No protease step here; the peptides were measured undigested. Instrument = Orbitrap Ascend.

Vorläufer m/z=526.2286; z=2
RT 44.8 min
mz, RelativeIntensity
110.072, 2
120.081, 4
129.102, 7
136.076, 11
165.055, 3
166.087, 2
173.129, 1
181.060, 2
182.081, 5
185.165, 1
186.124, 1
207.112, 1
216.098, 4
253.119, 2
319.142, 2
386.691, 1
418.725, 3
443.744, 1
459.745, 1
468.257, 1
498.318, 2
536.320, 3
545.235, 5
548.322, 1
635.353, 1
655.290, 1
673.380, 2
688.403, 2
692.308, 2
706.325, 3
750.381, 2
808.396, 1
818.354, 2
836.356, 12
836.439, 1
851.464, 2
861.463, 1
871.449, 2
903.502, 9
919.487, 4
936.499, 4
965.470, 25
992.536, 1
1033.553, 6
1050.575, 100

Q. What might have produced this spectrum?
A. SQGSFPEHY
Estimated confidence: 99%

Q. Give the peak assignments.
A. 182.081: y1, 319.142: y2, 545.235: y4, 692.308: y5, 836.356: y7, 216.098: b2, 818.354: y7-18, 110.072: H immonium, 120.081: F immonium, 136.076: Y immonium

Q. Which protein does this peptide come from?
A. Rho-related GTP-binding protein RhoF (RHOF, Q9HBH0), residues 40 to 48.

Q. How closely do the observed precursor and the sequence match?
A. theoretical_mz=526.2276; error=+1.9 ppm.

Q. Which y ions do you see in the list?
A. y1, y2, y4, y5 and y7.